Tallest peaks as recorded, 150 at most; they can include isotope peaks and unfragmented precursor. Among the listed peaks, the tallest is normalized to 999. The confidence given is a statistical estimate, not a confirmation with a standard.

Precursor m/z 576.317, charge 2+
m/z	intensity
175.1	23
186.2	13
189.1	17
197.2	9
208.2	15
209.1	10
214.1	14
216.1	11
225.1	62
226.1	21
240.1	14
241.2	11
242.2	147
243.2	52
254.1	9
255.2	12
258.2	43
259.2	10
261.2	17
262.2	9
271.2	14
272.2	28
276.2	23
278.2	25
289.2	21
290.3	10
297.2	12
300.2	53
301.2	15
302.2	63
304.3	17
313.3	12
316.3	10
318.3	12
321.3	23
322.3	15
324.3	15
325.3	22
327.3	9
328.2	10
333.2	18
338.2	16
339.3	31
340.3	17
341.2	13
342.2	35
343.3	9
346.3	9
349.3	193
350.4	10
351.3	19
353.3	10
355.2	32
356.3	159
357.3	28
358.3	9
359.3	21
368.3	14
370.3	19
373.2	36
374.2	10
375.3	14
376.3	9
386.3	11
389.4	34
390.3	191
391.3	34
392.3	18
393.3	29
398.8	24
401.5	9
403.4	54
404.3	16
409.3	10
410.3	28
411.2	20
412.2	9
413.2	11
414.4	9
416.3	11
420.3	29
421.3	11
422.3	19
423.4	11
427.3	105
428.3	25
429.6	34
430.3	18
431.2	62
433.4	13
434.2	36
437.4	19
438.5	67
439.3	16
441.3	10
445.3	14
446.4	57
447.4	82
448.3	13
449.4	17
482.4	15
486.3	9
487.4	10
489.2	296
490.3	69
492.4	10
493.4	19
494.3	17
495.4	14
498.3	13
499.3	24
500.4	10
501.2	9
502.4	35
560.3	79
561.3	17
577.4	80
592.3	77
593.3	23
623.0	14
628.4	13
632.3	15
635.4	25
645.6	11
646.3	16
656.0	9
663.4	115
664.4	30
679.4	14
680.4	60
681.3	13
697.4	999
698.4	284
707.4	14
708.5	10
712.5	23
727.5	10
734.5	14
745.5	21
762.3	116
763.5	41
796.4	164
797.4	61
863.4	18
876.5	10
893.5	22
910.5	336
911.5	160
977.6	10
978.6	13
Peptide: LQNVHAVTNR (99%)
Calculated mass: 1150.6207 Da
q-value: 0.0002
Species: Bdellovibrio bacteriovorus
Peak identities:
175.1 y1
225.1 b2-NH3
242.2 b2
289.2 y2
339.3 b3-NH3
349.3 y6²⁺
356.3 b3
357.3 b3 iso1
390.3 y3
391.3 y3 iso1
427.3 a4
489.2 y4
490.3 y4 iso1
560.3 y5
561.3 y5 iso1
592.3 b5
593.3 b5 iso1
635.4 a6
663.4 b6
664.4 b6 iso1
680.4 y6-NH3
681.3 y6-NH3 iso1
697.4 y6
698.4 y6 iso1
745.5 b7-NH3
762.3 b7
763.5 b7 iso1
796.4 y7
797.4 y7 iso1
893.5 y8-NH3
910.5 y8
911.5 y8 iso1

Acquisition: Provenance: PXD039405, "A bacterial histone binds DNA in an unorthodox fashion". Conditions of this sample: organism: Bdellovibrio bacteriovorus; material: cells; extract: sucrose gradient top fraction (soluble cytosolic proteins); method: LTQ Orbitrap Velos, CID, 120 min stepped gradient. Proteolytic enzyme: trypsin. How were the ions fragmented? By CID. MS2 resolution: low (0.5 m/z tolerance).